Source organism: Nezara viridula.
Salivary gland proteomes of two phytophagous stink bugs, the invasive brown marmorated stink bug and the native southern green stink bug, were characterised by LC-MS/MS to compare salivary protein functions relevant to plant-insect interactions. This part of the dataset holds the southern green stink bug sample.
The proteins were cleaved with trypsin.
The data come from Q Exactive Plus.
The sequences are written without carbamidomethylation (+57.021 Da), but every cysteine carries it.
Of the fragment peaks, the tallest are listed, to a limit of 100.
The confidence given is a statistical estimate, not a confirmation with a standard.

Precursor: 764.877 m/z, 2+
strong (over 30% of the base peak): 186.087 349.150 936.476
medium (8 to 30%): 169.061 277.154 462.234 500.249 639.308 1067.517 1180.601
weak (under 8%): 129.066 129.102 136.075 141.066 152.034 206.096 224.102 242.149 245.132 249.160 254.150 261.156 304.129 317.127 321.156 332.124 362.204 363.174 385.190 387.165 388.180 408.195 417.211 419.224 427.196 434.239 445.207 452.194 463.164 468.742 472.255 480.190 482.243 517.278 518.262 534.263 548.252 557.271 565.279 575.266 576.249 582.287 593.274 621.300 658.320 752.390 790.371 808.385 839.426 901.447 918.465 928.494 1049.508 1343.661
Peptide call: GQYLMPSIGYGTNK - confident
Mods: none
Molecular formula: C68H105N17O21S
Theoretical neutral mass: 1527.7392 Da
Bond coverage: 11 of 13
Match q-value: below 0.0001
Protein: 60S ribosomal protein L32 (NEZAVI_LOCUS2693, A0A9P0E7W0)
Residues: 50-63
Organism: Nezara viridula
Measured neutral mass: 1527.739 Da
Order taken from the database: G1-Q2, N13-K14
Annotated peaks: 129.10 y(1)-H2O | 136.08 imm Y | 169.06 b(2)-NH3 | 186.09 b(2) | 245.13 int(LM) | 249.16 int(YL-CO) | 261.16 y(2) | 277.15 int(YL) | 321.16 a(3) | 332.12 b(3)-NH3 | 349.15 b(3) | 362.20 y(3) | 408.20 int(YLM) | 419.22 y(4) | 434.24 a(4) | 445.21 b(4)-NH3 | 462.23 b(4) | 468.74 y(9)++ | 518.26 int(PSIGY) | 534.26 y(10)++ | 565.28 a(5) | 575.27 b(5)-H2O | 576.25 b(5)-NH3 | 582.29 y(5) | 593.27 b(5) | 621.30 y(6)-H2O | 639.31 y(6) | 752.39 y(7) | 839.43 y(8) | 918.47 y(9)-H2O | 936.48 y(9) | 1049.51 y(10)-H2O | 1067.52 y(10) | 1180.60 y(11) | 1343.66 y(12)